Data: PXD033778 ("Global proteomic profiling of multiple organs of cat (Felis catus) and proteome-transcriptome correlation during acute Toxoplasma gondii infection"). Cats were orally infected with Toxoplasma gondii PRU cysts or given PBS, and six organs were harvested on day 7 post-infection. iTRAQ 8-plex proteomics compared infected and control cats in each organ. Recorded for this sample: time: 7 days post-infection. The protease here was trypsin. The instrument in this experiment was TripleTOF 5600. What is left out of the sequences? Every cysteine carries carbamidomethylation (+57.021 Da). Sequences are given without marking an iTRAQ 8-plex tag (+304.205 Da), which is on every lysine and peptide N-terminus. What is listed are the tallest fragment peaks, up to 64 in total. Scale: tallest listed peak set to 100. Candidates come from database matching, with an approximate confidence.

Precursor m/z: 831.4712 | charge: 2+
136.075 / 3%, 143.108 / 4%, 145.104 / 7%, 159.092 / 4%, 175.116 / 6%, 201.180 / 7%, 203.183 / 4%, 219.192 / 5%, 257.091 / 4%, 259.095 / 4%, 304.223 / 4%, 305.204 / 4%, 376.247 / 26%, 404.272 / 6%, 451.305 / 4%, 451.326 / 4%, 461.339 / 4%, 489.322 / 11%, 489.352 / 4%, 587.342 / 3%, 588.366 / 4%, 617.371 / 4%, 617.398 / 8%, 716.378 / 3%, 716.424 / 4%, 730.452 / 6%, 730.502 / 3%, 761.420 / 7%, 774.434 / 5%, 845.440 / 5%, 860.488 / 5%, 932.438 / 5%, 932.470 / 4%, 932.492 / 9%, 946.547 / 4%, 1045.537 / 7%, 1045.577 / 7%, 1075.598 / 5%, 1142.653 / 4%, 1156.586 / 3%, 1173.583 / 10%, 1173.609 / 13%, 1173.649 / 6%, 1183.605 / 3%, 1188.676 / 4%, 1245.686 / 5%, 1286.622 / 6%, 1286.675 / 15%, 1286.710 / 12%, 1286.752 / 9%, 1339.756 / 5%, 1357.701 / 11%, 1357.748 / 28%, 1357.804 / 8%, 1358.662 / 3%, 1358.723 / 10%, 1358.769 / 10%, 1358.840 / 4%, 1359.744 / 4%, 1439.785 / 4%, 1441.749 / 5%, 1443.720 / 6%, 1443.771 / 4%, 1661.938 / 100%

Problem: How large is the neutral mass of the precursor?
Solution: 1660.928 Da = 2 × (m/z − 1.00728).

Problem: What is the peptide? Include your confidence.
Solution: ALQISEEILGER - firm

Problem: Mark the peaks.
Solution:
175.116: y1
587.342: y5
845.440: y7
932.470: y8
1045.537: y9
1173.609: y10
1286.710: y11
376.247: b1
617.398: b3
946.547: b6
1075.598: b7
1188.676: b8
1358.769: b10
1156.586: y10-NH3
461.339: a2
1661.938: parent

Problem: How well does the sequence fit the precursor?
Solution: A theoretical m/z of 831.4724 puts the error at -1.4 ppm.